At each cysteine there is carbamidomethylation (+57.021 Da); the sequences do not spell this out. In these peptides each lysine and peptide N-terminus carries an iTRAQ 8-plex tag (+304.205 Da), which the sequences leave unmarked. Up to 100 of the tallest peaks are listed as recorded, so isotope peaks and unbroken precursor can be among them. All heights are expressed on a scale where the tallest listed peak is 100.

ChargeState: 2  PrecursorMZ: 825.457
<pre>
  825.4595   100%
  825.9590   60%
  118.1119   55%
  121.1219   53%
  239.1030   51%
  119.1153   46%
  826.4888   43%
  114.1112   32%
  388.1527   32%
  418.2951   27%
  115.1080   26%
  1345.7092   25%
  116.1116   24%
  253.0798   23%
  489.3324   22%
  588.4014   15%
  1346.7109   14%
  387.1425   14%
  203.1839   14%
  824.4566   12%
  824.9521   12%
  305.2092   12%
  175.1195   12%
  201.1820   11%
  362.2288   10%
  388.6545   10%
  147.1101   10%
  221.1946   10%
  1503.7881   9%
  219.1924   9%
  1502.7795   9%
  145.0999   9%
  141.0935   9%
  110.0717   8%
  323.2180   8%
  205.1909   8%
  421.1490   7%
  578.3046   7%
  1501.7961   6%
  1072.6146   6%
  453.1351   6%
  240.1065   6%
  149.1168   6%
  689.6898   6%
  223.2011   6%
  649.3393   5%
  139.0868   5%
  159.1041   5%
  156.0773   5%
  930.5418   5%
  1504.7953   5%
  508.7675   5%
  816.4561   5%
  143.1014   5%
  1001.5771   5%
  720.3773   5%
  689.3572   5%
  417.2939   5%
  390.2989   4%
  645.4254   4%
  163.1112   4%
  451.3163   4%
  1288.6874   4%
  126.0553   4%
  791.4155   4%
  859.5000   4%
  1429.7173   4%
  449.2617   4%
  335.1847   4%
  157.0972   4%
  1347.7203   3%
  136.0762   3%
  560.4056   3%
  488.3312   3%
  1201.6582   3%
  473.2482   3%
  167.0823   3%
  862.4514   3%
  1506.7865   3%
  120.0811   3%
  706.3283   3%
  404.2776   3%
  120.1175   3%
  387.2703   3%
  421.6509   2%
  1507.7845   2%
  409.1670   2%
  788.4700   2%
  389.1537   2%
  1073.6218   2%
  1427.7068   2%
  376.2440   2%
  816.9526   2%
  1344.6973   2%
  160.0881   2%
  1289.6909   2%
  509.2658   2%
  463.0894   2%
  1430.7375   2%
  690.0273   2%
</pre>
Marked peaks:
* 175.1195 = y1 +R
* 788.4700 = y8
* 859.5000 = y9 +A
* 930.5418 = y10 +A
* 1001.5771 = y11 +A
* 1072.6146 = y12 +A
* 1201.6582 = y13 +E
* 1288.6874 = y14 +S
* 362.2288 = b1 +G
* 449.2617 = b2 +S
* 578.3046 = b3 +E
* 649.3393 = b4 +A
* 720.3773 = b5 +A
* 791.4155 = b6 +A
* 862.4514 = b7 +A
* 816.4561 = prec-18^2
* 825.4595 = prec^2
* 305.2092 = whole tag
* 114.1112 = reporter ion
* 115.1080 = reporter ion
* 116.1116 = reporter ion
* 118.1119 = reporter ion
* 119.1153 = reporter ion
* 120.1175 = reporter ion
* 121.1219 = reporter ion
* 816.9526 = prec-18^2 M+1
* 825.9590 = prec^2 M+1
* 1073.6218 = y12 M+1
* 1289.6909 = y14 M+1
Proposed peptide: GSEAAAATAVVAATR (99%)
Elemental formula: C62[13C]7H120N21[15N]O24
Calculated monoisotopic mass: 1648.9051 Da
Bonds covered: 8 of 14
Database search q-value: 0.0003
Protein's organism: Penaeus vannamei
Stretches of unproven order: T8-T14

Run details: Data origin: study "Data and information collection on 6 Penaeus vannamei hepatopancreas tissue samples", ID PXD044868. The sample analysed here came from Penaeus vannamei. Digest: trypsin. Measured on Q Exactive HF.